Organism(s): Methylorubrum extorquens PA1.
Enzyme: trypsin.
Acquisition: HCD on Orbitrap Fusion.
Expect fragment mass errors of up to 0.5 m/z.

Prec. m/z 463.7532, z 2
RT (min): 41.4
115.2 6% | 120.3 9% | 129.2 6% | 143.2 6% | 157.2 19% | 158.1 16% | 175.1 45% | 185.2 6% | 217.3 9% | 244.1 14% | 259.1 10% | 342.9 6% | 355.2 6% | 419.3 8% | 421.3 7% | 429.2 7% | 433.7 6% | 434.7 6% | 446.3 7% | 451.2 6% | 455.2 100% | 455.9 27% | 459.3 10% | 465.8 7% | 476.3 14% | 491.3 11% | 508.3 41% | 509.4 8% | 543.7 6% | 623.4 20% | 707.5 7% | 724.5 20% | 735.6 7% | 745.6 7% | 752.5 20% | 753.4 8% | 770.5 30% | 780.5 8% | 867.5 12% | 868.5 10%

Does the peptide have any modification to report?
None.

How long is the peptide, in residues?
7 amino acid residues.

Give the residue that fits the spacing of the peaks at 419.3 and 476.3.
Measured gap 57.0 versus residue mass 57.0: a match to glycine (G).

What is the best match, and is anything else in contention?
RFFGPFR, almost certain

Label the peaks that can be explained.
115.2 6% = none | 120.3 9% = imm(F) | 129.2 6% = a1+ | 143.2 6% = none | 157.2 19% = y1-H2O+ | 158.1 16% = none | 175.1 45% = y1+ | 185.2 6% = none | 217.3 9% = none | 244.1 14% = none | 259.1 10% = none | 342.9 6% = none | 355.2 6% = none | 419.3 8% = y3+ | 421.3 7% = none | 429.2 7% = none | 433.7 6% = none | 434.7 6% = none | 446.3 7% = none | 451.2 6% = b3+ | 455.2 100% = p-H2O++ | 455.9 27% = none | 459.3 10% = y4-NH3+ | 465.8 7% = none | 476.3 14% = y4+ | 491.3 11% = b4-NH3+ | 508.3 41% = b4+ | 509.4 8% = b4+ iso1 | 543.7 6% = none | 623.4 20% = y5+ | 707.5 7% = none | 724.5 20% = a6+ | 735.6 7% = none | 745.6 7% = none | 752.5 20% = b6+ | 753.4 8% = b6+ iso1 | 770.5 30% = y6+ | 780.5 8% = none | 867.5 12% = none | 868.5 10% = none

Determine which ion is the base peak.
Ion p-H2O++ is the peak at m/z 455.2: the whole peptide after loss of water.

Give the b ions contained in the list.
b3, b4 and b6.